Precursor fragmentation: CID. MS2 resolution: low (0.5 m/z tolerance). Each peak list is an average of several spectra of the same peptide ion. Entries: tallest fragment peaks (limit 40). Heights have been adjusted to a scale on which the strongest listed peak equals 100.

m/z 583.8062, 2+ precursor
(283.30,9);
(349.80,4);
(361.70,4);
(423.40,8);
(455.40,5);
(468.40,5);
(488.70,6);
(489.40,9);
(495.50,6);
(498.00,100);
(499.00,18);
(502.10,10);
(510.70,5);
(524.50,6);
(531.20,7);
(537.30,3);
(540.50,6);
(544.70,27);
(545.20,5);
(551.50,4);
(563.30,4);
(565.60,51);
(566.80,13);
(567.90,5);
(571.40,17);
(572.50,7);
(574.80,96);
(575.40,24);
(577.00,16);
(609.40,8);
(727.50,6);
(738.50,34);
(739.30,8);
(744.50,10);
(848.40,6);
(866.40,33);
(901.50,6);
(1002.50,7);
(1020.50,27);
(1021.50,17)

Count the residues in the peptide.
Residues: 10.

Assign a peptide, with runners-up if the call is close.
{"GDKKEGEYIK": "high, 99%"}

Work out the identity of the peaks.
498.00 y8 2+, 574.80 p-H2O 2+, 738.50 y6, 866.40 y7, 1020.50 b9, 1021.50 b9 13C, 744.50 b7, 283.30 b3-H2O, 609.40 y5, 423.40 y3, 1002.50 b9-H2O, 540.50 b5-H2O, 848.40 y7-H2O, 727.50 b7-NH3

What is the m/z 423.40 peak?
The peak at m/z 423.40 is the ion y3, which here means the last 3 residues (YIK), charge 1+.

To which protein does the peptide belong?
Small ubiquitin-related modifier 1 (SUMO1, P63165), residues 14 to 23.

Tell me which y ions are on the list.
y3, y5, y6, y7 and y8.

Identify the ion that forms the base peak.
That's y8 2+ at m/z 498.00, in other words the last 8 residues (KKEGEYIK), charge 2+.